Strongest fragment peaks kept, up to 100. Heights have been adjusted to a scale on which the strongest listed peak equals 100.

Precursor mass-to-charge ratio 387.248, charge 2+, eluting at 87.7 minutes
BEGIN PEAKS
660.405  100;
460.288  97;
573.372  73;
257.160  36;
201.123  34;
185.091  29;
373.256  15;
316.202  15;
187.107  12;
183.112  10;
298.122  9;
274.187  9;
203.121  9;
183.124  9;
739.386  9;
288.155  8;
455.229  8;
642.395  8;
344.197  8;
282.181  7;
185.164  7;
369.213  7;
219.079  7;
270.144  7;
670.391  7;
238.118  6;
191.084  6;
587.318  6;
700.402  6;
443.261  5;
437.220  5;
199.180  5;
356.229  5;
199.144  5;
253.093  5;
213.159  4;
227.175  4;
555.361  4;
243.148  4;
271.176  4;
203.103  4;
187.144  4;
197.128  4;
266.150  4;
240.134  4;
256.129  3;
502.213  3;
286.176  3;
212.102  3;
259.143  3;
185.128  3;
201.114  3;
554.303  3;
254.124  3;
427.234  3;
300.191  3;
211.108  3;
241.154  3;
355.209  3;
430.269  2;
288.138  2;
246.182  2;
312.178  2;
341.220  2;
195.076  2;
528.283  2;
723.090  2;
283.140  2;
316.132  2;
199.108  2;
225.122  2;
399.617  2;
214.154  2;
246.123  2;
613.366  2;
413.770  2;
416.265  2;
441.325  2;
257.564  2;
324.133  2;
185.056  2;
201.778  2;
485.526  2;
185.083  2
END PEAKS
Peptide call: LSISVVR [0.99]
Formula: C34H64N10O10
Calculated mass: 772.4807 Da
Share of listed intensity explained: 60%
Bond coverage: 5 of 6
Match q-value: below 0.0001
Source protein: Light-independent protochlorophyllide reductase subunit B (bchB, Q9F715)
Location: 55-61
Taxon: Chlorobaculum tepidum
Ions assigned:
mz,ion
274.187,y2
373.256,y3
460.288,y4
573.372,y5
660.405,y6
201.123,b2
257.160,y2-NH3
356.229,y3-NH3
443.261,y4-NH3
555.361,y5-H2O
642.395,y6-H2O
183.112,b2-H2O
187.107,int SV
199.144,int VV
270.144,int SIS-H2O
282.181,int ISV-H2O
286.176,int SVV
288.155,int SIS
300.191,int ISV

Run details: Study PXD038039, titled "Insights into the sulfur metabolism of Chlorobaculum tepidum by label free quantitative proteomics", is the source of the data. This sample is of Chlorobaculum tepidum TLS origin. The sample: material: whole cell lysate; time: 40 hours post incubation. Enzyme: trypsin. Fragmented using HCD.